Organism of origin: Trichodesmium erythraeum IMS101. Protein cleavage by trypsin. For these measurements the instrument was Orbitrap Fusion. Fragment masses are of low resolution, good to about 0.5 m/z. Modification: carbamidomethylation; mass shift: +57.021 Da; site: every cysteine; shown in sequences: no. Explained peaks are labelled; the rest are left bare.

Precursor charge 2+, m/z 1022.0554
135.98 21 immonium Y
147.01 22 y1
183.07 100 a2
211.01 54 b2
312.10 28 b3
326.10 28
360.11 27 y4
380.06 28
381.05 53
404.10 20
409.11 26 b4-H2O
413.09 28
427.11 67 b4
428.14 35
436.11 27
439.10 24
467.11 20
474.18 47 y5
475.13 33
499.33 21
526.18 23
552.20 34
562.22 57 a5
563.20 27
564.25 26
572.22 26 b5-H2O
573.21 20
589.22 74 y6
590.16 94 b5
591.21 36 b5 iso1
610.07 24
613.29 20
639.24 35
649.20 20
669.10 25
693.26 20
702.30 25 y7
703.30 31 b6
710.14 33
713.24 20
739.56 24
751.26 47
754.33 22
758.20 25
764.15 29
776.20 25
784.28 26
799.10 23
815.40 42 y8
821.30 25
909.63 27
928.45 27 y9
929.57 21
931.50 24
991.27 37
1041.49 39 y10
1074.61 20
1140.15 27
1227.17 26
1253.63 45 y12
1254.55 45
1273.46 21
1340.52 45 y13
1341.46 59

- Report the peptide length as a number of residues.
  It contains 19 residues.

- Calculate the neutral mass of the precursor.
  In daltons, 2042.096, from (m/z − 1.00728) × 2.

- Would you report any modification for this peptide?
  No, none to report.

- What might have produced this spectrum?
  {"PITDYISPDIILIDNGGVK": "99%"}